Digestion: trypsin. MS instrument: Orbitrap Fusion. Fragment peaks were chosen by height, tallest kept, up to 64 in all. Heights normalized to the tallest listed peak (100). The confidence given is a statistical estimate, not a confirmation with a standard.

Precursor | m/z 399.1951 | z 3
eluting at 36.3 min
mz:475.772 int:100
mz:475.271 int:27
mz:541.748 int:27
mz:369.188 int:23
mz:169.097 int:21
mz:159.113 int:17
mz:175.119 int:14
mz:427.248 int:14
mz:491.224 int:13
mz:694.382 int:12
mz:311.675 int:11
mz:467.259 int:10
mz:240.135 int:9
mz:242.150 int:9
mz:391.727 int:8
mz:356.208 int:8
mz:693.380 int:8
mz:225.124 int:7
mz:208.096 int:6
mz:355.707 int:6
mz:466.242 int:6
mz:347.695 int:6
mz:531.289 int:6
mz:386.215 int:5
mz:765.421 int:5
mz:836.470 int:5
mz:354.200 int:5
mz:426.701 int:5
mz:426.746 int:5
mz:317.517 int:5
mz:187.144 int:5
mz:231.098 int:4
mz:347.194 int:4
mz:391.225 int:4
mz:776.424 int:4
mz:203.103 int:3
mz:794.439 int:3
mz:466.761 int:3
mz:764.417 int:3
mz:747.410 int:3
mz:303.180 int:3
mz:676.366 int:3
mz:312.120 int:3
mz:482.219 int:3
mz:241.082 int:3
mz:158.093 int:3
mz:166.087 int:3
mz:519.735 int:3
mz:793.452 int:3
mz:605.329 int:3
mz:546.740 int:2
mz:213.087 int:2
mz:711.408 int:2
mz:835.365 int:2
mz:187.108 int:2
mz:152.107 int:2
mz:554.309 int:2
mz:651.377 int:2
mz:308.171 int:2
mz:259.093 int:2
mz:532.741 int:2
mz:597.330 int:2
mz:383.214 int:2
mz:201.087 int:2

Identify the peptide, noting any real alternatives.
LTEDDRYGAR 99%

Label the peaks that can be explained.
y9(2+) at 541.748; y6(2+) at 369.188; y1 at 175.119; y8(2+) at 491.224; y5(2+) at 311.675; y4 at 466.242; y7(2+) at 426.701; a2 at 187.144; y3 at 303.180; y8-H2O(2+) at 482.219; y1-NH3 at 158.093; y7-NH3 at 835.365; y9-H2O(2+) at 532.741